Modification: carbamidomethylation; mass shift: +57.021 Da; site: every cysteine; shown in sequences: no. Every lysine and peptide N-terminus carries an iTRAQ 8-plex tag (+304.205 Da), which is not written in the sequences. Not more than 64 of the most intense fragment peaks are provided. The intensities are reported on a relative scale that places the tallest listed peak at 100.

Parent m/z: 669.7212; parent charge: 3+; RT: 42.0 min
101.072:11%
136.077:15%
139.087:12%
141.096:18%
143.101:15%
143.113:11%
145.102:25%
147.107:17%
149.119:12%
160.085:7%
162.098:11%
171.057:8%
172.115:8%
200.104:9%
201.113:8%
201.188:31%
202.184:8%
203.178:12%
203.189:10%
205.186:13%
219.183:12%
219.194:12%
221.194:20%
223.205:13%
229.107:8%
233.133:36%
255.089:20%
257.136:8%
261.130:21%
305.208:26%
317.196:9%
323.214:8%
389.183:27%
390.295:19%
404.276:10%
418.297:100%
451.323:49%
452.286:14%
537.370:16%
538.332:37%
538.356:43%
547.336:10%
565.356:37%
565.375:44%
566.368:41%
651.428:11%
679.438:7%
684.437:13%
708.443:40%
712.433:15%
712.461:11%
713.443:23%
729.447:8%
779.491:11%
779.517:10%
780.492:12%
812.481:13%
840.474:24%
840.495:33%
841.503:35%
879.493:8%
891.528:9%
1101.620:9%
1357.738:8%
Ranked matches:
1. LFFQPYQAGLSK (very high)
PTMs: only the fixed ones
Chemical formula: C82[13C]14H147N21[15N]2O23
Monoisotopic mass: 2006.1451 Da
Backbone bonds with an ion: 9 of 11
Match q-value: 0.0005
Organism: Mus musculus
Observed mass: 2006.142 Da
Residues whose order the peaks leave open: P5-Q7
Matched peaks: 451.323 y1, 538.356 y2, 651.428 y3, 708.443 y4, 779.491 y5, 418.297 b1, 565.356 b2, 712.433 b3, 840.495 b4, 390.295 a1, 537.370 a2, 684.437 a3, 389.183 int QPY, 101.072 immonium Q, 136.077 immonium Y, 841.503 b4 M+1

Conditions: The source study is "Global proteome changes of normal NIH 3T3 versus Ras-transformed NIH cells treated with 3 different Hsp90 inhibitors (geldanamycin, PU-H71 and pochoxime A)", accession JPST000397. Organism: Mus musculus. Recorded for this sample: material: cultured fibroblast cells; time: 24 h treatment; medium: DMEM with 10% fetal bovine serum; mixed in run: normal NIH-3T3 and Ras-transformed NIH-3T3 cells treated with vehicle (DMSO), geldanamycin, PU-H71 or pochoxime A. Enzyme: trypsin. The experiment used TripleTOF 5600 as its mass spectrometer.